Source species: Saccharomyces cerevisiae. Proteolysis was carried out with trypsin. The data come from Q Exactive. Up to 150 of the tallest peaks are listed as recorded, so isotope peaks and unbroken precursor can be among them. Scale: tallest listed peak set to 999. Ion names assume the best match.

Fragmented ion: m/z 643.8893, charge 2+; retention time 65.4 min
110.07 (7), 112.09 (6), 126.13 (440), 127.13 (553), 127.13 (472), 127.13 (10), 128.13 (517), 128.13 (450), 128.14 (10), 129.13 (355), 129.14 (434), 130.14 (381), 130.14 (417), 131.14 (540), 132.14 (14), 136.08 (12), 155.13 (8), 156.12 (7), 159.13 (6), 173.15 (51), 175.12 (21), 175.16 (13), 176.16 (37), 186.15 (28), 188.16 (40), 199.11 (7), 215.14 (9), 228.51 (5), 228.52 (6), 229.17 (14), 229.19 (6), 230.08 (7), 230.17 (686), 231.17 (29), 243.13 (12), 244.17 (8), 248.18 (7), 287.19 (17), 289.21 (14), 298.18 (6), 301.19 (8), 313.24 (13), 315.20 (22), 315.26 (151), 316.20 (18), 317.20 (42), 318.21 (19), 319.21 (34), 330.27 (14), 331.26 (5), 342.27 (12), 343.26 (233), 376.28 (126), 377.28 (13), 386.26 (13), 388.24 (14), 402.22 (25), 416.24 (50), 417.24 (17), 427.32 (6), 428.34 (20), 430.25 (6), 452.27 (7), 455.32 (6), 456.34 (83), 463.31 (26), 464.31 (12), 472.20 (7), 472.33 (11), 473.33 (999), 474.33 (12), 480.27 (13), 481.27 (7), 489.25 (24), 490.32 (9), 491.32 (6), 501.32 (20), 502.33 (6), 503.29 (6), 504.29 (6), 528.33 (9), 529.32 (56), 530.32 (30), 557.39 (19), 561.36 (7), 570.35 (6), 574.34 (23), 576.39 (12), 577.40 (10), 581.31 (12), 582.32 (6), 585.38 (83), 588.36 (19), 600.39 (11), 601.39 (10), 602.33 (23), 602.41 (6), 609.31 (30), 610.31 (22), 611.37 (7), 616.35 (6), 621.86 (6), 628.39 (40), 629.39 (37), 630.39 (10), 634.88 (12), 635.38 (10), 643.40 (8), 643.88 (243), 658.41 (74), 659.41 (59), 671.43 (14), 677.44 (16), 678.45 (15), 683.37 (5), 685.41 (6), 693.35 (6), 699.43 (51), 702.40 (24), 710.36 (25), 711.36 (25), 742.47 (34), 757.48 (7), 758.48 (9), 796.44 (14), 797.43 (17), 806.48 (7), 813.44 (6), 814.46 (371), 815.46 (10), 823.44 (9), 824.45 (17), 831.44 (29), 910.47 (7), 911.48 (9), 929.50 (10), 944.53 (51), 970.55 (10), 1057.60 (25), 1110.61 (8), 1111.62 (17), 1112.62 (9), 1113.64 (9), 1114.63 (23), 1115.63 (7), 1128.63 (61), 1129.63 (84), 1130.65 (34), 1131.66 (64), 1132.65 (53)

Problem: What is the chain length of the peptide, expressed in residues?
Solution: The peptide has 7 residues.

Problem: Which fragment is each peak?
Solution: y1 +K[+229.1629] = 376.28; y2 +P = 473.33; y3 +D = 588.36; y4 +N = 702.40; y5 +E = 831.44; y6 +I = 944.53; b1 +[+229.1629]-I = 343.26; b2 +I = 456.34; b3 +E = 585.38; b4 +N = 699.43; b5 +D = 814.46; y2-18 = 455.32; y3-18 = 570.35; y5-18 = 813.44; b5-18 = 796.44; b5-17 = 797.43; a1 = 315.26; a2 = 428.34; a3 = 557.39; a4 = 671.43; int(IE-28) = 215.14; int(ND) = 230.08; int(IE) = 243.13; int(IEND) = 472.20; whole tag = 230.17; reporter ion = 126.13; reporter ion = 127.13; reporter ion = 127.13; reporter ion = 127.13; reporter ion = 128.13; reporter ion = 128.13; reporter ion = 128.14; reporter ion = 129.13; reporter ion = 129.14; reporter ion = 130.14; reporter ion = 130.14; reporter ion = 131.14; reporter ion isotope = 132.14; whole tag isotope = 231.17; y1 isotope = 377.28; y2 isotope = 474.33; b5 isotope = 815.46

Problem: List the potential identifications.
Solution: {"[+229.1629]-IIENDPK[+229.1629]": "99%"}

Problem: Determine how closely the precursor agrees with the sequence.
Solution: Calc. m/z 643.8896, error -0.5 ppm.

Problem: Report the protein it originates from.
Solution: Quinidine resistance protein 2 (QDR2, P40474), residues 395 to 401.

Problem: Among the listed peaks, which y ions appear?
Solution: y1, y2, y3, y4, y5 and y6.

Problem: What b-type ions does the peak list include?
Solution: b1, b2, b3, b4 and b5.